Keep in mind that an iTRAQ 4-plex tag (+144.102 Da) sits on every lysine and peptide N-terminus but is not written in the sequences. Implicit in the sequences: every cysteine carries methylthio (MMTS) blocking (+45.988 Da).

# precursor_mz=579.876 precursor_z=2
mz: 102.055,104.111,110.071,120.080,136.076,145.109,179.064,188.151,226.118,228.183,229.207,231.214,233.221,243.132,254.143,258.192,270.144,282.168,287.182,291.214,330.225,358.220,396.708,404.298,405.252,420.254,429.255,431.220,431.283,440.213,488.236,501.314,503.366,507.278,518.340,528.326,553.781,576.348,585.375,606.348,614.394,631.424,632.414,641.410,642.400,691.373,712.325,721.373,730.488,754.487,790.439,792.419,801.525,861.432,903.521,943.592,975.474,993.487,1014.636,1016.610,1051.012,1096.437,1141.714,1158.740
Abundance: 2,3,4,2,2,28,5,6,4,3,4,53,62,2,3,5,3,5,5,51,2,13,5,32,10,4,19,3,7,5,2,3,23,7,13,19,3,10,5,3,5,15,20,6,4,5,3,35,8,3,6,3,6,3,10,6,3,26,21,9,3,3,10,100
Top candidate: AAAAVLLNK
Est. probability: 99%
Formula: C47[13C]6H95N13[15N]2O13
Monoisotopic mass: 1157.7376 Da
Bonds covered: 8 of 8
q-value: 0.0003
Observed mass: 1157.737 Da
Residues the ladder does not order: none
Matched peaks: {"y1": 291.214, "y2": 405.252, "y3": 518.340, "y4": 631.424, "y5": 730.488, "y6": 801.525, "y8": 943.592, "b2": 287.182, "b3": 358.220, "b4": 429.255, "b5": 528.326, "b6": 641.410, "b7": 754.487, "y3-17": 501.314, "y4-17": 614.394, "a1": 188.151, "a3": 330.225, "precursor": 1158.740, "tag ion": 145.109}
Probable co-eluting peptide: HPQVDASNLEVIK (3+), giving y2 404.298, y3 503.366, b3 507.278, b4 606.348, b5 721.373, b8 993.487

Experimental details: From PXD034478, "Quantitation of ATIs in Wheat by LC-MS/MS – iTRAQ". Species in the dataset: Triticum aestivum and Triticum turgidum subsp. durum. Experimental condition: material: wholemeal flour (grain); extract: total extractable protein (50% 1-propanol, Tris-HCl, DTT), tryptic peptides; itraq mix: control cultivar (114, 116) and ATI-silenced line (115, 117). The enzyme used for digestion was trypsin. Instrument of acquisition: Q Exactive HF.